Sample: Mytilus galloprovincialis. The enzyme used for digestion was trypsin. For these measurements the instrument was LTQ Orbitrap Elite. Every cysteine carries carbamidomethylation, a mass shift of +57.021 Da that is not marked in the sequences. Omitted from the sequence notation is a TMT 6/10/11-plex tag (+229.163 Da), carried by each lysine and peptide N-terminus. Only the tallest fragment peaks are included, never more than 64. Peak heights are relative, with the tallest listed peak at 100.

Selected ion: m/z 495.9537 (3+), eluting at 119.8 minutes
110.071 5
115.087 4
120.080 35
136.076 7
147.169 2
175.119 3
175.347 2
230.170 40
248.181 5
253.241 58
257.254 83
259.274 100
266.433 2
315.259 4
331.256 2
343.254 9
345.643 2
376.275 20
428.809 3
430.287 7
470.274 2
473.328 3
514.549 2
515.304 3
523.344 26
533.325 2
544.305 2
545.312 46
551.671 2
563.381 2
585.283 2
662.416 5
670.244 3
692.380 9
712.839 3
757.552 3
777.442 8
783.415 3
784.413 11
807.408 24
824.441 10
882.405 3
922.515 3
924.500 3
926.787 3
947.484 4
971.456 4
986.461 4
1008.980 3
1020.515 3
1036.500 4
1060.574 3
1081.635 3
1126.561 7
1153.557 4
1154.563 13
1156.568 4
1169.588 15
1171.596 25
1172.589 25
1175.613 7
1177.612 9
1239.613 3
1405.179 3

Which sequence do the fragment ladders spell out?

From precursor m/z 495.9537 and charge 3+, the neutral mass comes to 1484.839 Da.

Reading from the N-terminal end, the b series starts at a proton (1.007):
b1 343.254: +342.247 = L/I with the terminal +229.16
b2 430.287: +87.033 = S
b3 545.312: +115.025 = D
b4 692.380: +147.068 = F
b5 807.408: +115.028 = D
Subtract the last b ion from the whole peptide (MH+, less water): 660.43 = a gap, not read here

What the steps support is LSDFD<gap 660.43>; they leave the rest open. L is written for L/I.

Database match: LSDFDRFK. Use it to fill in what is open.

RFK(tmt) accounts for the 660.43 gap (calc. 660.427).
The peptide's calculated mass is 1484.839 Da.

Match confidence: confident
Annotated peaks: 120.080 [immonium F] | 230.170 [cleaved tag] | 315.259 [a1] | 343.254 [b1] | 376.275 [y1] | 430.287 [b2] | 523.344 [y2] | 545.312 [b3] | 662.416 [y3-NH3] | 692.380 [b4] | 777.442 [y4-NH3] | 807.408 [b5]